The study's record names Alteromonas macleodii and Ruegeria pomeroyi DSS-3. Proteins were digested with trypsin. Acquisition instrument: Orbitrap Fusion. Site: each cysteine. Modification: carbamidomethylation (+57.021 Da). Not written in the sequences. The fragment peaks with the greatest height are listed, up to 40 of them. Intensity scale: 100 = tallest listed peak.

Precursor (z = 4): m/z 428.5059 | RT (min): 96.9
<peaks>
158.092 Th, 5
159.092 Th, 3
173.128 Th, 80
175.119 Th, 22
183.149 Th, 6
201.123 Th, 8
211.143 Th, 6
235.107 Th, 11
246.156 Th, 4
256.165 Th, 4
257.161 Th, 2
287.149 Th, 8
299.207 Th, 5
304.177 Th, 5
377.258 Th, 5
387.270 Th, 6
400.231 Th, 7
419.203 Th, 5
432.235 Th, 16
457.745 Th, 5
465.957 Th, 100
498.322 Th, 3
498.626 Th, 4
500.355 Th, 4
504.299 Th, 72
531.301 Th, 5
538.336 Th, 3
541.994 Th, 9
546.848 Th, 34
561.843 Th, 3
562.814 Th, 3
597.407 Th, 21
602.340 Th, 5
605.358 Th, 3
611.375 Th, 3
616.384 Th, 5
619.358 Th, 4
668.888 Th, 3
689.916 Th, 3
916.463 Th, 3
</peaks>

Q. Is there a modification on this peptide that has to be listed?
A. No, there is none to report.

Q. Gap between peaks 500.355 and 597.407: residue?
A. A gap of 97.052 fits proline (P), residue mass 97.053.

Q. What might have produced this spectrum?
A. SLDFRPLERPLIVR
Conf.: 0.99

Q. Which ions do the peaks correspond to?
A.
158.092: y1-NH3
173.128: a2
175.119: y1
183.149: internal-PL-CO
201.123: b2
211.143: internal-PL
257.161: y2-NH3
299.207: y5++
304.177: internal-FR
377.258: y6++
387.270: y3
419.203: internal-DFR
465.957: y11+++
498.322: y8++
500.355: y4
504.299: y12+++
538.336: y9-NH3++
541.994: y13+++
546.848: y9++
597.407: y5
616.384: y10-NH3++
689.916: y11-NH3++

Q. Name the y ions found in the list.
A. y1, y3, y4, y5, y6, y8, y9, y11, y12 and y13.

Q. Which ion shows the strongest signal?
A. The signal at m/z 465.957 corresponds to y11+++, namely the last 11 residues (FRPLERPLIVR), charge 3+.